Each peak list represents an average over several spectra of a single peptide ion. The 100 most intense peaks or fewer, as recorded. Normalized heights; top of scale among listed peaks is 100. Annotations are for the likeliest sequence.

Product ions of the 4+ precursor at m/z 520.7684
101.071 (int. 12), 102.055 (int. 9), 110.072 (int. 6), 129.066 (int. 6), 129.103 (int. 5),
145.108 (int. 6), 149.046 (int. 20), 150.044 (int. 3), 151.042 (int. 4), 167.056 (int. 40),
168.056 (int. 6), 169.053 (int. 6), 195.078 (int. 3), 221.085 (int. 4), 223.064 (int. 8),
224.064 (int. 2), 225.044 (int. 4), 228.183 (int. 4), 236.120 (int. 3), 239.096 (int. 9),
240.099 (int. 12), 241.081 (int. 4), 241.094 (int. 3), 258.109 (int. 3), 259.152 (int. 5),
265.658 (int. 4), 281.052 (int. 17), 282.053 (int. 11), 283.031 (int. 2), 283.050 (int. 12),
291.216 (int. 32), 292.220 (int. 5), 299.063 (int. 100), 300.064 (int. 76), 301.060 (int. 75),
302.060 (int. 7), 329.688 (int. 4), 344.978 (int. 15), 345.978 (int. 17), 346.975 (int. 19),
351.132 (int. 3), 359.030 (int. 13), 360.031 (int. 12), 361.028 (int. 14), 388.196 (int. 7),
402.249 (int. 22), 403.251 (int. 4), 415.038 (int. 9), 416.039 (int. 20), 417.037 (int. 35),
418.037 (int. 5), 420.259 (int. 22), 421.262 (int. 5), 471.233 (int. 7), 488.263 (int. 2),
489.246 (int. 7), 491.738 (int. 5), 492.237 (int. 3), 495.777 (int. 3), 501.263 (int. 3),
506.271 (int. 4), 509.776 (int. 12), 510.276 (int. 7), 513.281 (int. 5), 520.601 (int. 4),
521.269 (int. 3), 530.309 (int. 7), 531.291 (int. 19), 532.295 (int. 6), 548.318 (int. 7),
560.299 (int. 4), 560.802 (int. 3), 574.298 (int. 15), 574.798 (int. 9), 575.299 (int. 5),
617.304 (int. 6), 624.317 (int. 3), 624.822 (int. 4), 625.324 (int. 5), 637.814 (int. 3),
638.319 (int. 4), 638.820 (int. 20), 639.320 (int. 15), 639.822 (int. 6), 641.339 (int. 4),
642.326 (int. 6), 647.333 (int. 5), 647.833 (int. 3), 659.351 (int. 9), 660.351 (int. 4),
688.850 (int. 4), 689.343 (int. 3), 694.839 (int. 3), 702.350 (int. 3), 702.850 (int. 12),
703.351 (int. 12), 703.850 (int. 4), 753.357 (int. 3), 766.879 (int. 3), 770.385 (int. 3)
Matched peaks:
101.07	Q immonium
102.06	E immonium
145.11	cleaved tag
259.15	b1
265.66	y3-H2O²⁺
291.22	y1
292.22	y1 iso1
329.69	y4-H2O²⁺
388.20	b2
402.25	y2-H2O
403.25	y2-H2O iso1
420.26	y2
421.26	y2 iso1
471.23	b3-H2O
489.25	b3
501.26	b6-NH3²⁺
509.78	b6²⁺
510.28	b6²⁺ iso1
513.28	EK(itraq4)E-H2O internal
530.31	y3-H2O
531.29	EK(itraq4)E internal
532.30	EK(itraq4)E internal iso1
548.32	y3
574.30	b7²⁺
574.80	b7²⁺ iso1
575.30	b7²⁺ iso2
617.30	b4
638.82	b8²⁺
639.32	b8²⁺ iso1
639.82	b8²⁺ iso2
659.35	y4-NH3
660.35	y4-NH3 iso1
702.85	b9²⁺
703.35	b9²⁺ iso1
703.85	b9²⁺ iso2
766.88	b10²⁺
What it could be:
- (itraq4)-NETQEK(itraq4)EEQQQEK(itraq4), high, 99%
Monoisotopic mass: 2079.0446 Da
Cleavages seen: 11 of 12

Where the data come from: The sample was taken from Plasmodium falciparum. Fragmentation type: HCD.